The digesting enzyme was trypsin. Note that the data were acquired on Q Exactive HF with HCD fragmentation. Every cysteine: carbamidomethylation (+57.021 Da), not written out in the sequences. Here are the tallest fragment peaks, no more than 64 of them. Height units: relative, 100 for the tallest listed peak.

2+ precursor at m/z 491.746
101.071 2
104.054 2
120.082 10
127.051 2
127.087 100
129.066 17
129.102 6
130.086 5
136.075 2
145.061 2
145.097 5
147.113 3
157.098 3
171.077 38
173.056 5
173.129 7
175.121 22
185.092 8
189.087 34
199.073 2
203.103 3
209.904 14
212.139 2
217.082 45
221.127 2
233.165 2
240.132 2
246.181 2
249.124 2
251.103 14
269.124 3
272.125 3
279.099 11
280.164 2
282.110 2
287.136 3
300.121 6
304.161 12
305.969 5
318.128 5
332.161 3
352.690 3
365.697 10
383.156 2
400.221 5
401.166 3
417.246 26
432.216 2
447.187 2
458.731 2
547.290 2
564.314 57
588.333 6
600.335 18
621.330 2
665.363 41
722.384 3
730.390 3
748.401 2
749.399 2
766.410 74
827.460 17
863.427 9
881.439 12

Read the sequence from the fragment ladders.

Precursor neutral mass is 981.477 Da (m/z 491.746, charge state 2+).

y fragments, read from the C-terminus, starting with one water and one proton (19.018):
y1 175.121: +156.103 = R
y2 304.161: +129.040 = E
y3 417.246: +113.085 = L/I
y4 564.314: +147.068 = F
y5 665.363: +101.049 = T
y6 766.410: +101.047 = T
y7 881.439: +115.029 = D
Gap between the last y ion and the whole peptide (MH+): 101.05 = T

From a start of one proton (1.007), the b ions read from the N-terminal end:
b2 217.082: +216.075 = perhaps D + T, or E + S (order unknown)
b3 318.128: +101.046 = T

Match: TDTTFLER, calculated mass 981.477 Da. The steps do not tell L from I, so the letters chosen there are not shown by the ladders.

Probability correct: 99%
Annotated peaks: 120.082 is imm(F), 175.121 is y1+, 185.092 is int. TT-H2O, 189.087 is a2+, 199.073 is b2-H2O+, 203.103 is int. TT, 217.082 is b2+, 221.127 is int. TF-CO, 249.124 is int. TF, 287.136 is y2-NH3+, 300.121 is b3-H2O+, 304.161 is y2+, 318.128 is b3+, 400.221 is y3-NH3+, 401.166 is b4-H2O+, 417.246 is y3+, 432.216 is y7-H2O++, 547.290 is y4-NH3+, 564.314 is y4+, 665.363 is y5+, 748.401 is y6-H2O+, 766.410 is y6+, 863.427 is y7-H2O+, 881.439 is y7+